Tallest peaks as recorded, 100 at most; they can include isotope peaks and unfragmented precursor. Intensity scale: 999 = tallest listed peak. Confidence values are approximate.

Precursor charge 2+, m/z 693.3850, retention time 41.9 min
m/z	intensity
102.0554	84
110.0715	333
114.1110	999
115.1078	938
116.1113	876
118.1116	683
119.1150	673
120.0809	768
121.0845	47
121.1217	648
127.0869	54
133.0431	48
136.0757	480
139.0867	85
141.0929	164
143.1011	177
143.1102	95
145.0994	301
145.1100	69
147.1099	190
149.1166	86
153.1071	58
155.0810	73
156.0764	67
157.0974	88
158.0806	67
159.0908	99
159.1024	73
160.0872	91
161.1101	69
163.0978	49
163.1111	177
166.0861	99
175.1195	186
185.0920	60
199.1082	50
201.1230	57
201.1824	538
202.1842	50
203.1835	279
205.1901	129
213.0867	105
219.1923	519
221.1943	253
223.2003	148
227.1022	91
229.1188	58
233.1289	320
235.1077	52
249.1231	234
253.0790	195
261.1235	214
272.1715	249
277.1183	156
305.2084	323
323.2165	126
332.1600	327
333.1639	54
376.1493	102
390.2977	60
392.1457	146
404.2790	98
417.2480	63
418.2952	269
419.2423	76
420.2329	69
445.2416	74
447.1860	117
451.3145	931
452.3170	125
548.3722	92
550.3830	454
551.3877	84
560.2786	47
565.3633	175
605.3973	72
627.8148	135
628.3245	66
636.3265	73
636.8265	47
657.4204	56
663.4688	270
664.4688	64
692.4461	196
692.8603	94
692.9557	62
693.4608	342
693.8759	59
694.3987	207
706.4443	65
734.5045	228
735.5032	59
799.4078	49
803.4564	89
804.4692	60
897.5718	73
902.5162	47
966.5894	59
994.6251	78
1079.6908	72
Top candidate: FEDPYALVK[+304.2054] (99%)
PTMs: an iTRAQ 8-plex tag on K9
Elemental formula: C59[13C]7H100N13[15N]O18
Precursor error: +0.7 ppm
Share of listed intensity explained: 47%
Peak labels:
- 102.0554: Imm-E
- 114.1110: reporter
- 115.1078: reporter
- 116.1113: reporter
- 118.1116: reporter
- 119.1150: reporter
- 121.1217: reporter
- 136.0757: Imm-Y
- 249.1231: a2
- 277.1183: b2
- 332.1600: int(PYA)
- 333.1639: int(PYA) isotope
- 376.1493: int(DPY)
- 392.1457: b3
- 445.2416: int(PYAL)
- 447.1860: int(DPYA)
- 451.3145: y1
- 452.3170: y1 isotope
- 550.3830: y2
- 551.3877: y2 isotope
- 663.4688: y3
- 664.4688: y3 isotope
- 734.5045: y4
- 735.5032: y4 isotope
- 897.5718: y5
- 994.6251: y6

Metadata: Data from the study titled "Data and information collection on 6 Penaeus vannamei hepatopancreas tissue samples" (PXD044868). Species: Penaeus vannamei. Sample conditions: material: hepatopancreas; treatment: white spot syndrome virus infection; time: 12 h post infection. Proteins were digested with trypsin. MS/MS acquired on Q Exactive HF.